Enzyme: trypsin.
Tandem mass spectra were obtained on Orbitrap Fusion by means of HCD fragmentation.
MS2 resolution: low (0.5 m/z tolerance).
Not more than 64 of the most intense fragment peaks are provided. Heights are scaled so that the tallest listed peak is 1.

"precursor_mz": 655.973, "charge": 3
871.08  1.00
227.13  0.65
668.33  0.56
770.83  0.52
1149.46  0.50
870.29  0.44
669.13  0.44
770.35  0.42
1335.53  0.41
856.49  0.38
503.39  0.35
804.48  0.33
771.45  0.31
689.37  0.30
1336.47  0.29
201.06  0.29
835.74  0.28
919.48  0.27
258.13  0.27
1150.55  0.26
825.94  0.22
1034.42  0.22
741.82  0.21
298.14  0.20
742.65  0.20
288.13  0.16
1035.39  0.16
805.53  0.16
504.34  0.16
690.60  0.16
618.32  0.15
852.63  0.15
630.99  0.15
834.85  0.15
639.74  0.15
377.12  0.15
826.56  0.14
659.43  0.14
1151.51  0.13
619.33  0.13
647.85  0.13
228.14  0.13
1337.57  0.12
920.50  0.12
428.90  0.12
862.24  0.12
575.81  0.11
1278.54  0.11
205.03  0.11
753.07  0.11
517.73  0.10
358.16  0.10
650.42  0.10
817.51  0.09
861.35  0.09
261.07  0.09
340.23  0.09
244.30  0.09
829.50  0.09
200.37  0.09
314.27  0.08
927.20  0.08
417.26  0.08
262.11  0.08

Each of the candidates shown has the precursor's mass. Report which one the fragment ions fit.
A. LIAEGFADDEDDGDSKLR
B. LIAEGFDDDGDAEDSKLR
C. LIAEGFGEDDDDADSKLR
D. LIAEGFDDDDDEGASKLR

C

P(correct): 99%
What each peak is:
mz,ion
227.13,b2
288.13,y2
298.14,b3
503.39,y4
504.34,y4 isotope
517.73,y9(2+)
618.32,y5
639.74,y11(2+) or b12(2+)
659.43,y12-H2O(2+)
668.33,y12(2+)
689.37,y6
741.82,y13(2+)
770.83,y14(2+)
804.48,y7
805.53,y7 isotope
817.51,b8
825.94,y15-H2O(2+)
834.85,y15(2+)
861.35,y16-H2O(2+)
870.29,y16(2+)
919.48,y8
920.50,y8 isotope
927.20,y17(2+)
1034.42,y9
1035.39,y9 isotope
1149.46,y10
1150.55,y10 isotope
1278.54,y11
1335.53,y12
1336.47,y12 isotope